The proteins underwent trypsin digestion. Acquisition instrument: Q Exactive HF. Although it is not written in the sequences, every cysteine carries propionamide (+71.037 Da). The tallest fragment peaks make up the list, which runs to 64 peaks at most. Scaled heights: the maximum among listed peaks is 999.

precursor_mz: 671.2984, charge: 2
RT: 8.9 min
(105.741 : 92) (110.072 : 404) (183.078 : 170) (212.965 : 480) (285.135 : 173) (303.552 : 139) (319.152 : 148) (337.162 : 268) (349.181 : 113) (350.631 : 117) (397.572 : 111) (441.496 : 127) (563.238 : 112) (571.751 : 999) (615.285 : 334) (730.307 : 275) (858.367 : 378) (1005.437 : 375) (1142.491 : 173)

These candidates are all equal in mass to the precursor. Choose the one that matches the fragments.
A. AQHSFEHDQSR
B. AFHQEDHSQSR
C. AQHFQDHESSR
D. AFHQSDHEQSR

C, peptide AQHFQDHESSR.

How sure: very strong
Peak identities: 110.072 -> imm(H), 183.078 -> b2-NH3, 285.135 -> internal-HF, 319.152 -> b3-H2O, 337.162 -> b3, 349.181 -> y3, 563.238 -> y9-NH3^2, 571.751 -> y9^2, 615.285 -> y5, 730.307 -> y6, 858.367 -> y7, 1005.437 -> y8, 1142.491 -> y9